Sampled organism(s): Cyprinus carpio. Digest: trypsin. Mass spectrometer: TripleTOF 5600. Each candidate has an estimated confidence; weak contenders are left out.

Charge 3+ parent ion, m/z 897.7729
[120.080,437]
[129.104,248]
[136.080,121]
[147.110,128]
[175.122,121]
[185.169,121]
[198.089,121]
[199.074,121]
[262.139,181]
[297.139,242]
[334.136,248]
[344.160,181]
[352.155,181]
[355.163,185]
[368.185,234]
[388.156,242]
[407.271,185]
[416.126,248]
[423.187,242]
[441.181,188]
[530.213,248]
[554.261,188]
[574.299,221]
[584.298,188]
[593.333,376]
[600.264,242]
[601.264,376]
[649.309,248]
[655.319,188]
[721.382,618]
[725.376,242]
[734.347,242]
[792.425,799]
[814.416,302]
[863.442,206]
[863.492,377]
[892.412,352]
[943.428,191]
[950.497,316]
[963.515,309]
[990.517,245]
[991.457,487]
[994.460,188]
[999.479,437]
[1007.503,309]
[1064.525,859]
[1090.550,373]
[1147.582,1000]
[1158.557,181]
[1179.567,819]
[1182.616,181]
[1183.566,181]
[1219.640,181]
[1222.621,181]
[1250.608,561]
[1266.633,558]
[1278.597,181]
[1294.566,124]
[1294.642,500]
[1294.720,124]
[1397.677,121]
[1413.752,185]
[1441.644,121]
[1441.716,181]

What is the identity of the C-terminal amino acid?
That is lysine (K).

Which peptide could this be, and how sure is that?
YIGERDASVVGFFADGGSAAQGEFLK
Chance of being right: 99%
Other possibilities: none

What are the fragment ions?
ion	m/z
imm F	120.080
y1-H2O	129.104
y1	147.110
y3	407.271
b11++	574.299
y5	593.333
y6	721.382
b6	734.347
y7	792.425
b8	892.412
y9	950.497
y10	1007.503
y11	1064.525
b10	1090.550
b11	1147.582
y12	1179.567
y13	1250.608
b12	1294.642
y14	1397.677
b13	1441.716